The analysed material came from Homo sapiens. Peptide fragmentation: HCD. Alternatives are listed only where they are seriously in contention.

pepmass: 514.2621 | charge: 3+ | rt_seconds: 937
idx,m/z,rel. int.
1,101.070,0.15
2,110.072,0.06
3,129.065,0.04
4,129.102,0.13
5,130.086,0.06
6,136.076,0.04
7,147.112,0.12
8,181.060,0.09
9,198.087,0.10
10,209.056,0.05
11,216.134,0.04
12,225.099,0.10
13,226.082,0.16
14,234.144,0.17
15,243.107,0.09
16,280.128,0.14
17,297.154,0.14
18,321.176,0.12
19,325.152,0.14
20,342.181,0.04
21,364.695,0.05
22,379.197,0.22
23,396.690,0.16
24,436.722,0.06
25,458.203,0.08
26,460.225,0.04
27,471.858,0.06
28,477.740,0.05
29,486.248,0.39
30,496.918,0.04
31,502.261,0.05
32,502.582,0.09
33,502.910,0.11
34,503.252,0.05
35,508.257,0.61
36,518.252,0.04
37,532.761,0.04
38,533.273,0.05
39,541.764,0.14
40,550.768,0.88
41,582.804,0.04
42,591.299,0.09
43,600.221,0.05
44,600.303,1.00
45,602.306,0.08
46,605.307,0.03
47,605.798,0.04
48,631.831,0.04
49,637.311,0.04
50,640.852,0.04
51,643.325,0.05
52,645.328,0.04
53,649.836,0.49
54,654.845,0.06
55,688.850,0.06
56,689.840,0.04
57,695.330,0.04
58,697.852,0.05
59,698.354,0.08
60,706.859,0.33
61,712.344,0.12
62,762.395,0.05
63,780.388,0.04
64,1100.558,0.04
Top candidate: QNVVEVREEHSSK
Estimated confidence: near certain
Modifications: none
Elemental formula: C63H105N21O24
Calculated monoisotopic mass: 1539.7641 Da
Precursor mass error: +0.2 ppm
Matched intensity: 67%
Bond coverage: 8 of 12
What each peak is: 147.112 = y1; 234.144 = y2; 321.176 = y3; 486.248 = y8++; 550.768 = y9++; 600.303 = y10++; 649.836 = y11++; 706.859 = y12++; 243.107 = b2; 129.102 = y1-H2O; 130.086 = y1-NH3; 216.134 = y2-H2O; 541.764 = y9-H2O++; 591.299 = y10-H2O++; 697.852 = y12-H2O++; 225.099 = b2-H2O; 226.082 = b2-NH3; 325.152 = b3-NH3; 533.273 = b9-H2O++; 101.070 = a1; 508.257 = parent-H2O+++; 110.072 = imm(H); 698.354 = y12-H2O++ M+1